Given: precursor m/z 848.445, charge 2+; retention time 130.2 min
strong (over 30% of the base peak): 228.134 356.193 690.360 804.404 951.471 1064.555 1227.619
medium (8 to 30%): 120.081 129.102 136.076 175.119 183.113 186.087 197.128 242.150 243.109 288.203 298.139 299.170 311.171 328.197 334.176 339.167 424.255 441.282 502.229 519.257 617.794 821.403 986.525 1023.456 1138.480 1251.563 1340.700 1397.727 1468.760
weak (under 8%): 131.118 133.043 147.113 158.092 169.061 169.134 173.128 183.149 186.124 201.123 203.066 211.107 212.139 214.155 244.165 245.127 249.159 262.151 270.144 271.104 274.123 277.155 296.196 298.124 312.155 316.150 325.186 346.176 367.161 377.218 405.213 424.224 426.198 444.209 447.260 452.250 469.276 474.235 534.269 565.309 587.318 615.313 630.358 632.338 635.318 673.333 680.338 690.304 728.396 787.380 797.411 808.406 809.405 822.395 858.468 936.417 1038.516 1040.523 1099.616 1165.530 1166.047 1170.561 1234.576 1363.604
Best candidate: INAGIYIFNPSMLSR
Estimated confidence: secure, 99%
Calculated monoisotopic mass: 1694.8814 Da; Intensity explained: 65%; Bond coverage: 10 of 14; From protein: mannose-1-phosphate guanylyltransferase (gmppb, A0A8C4GGE3); Observed mass: 1694.875 Da; Stretches of unproven order: I1-N2, P10-L13
Identified fragments:
- 175.12: y_1
- 262.15: y_2
- 690.36: y_6
- 804.40: y_7
- 951.47: y_8
- 1064.56: y_9
- 1227.62: y_10
- 1340.70: y_11
- 1397.73: y_12
- 1468.76: y_13
- 228.13: b_2
- 299.17: b_3
- 356.19: b_4
- 469.28: b_5
- 632.34: b_6
- 158.09: y_1-NH3
- 245.13: y_2-NH3
- 673.33: y_6-NH3
- 787.38: y_7-NH3
- 211.11: b_2-NH3
- 339.17: b_4-NH3
- 452.25: b_5-NH3
- 615.31: b_6-NH3
- 728.40: b_7-NH3
- 328.20: a_4
- 441.28: a_5
- 173.13: internal LS-CO
- 183.11: internal LS-H2O
- 186.09: internal NA
- 201.12: internal LS
- 242.15: internal AGI
- 243.11: internal NAG
- 249.16: internal IY-CO
- 277.16: internal IY
- 334.18: internal GIY
- 405.21: internal AGIY
- 424.22: internal YIF
- 447.26: internal GIYI
- 120.08: imm(F)
- 136.08: imm(Y)

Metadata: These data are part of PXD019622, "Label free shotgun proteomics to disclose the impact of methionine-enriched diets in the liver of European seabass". In terms of species, the sample is from Dicentrarchus labrax. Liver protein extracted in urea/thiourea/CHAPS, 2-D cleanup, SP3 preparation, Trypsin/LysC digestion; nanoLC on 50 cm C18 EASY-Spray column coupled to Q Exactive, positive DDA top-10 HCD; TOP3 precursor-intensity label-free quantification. Sample conditions: material: liver; time: 85 days of feeding. Digested with trypsin. Instrument = Q Exactive.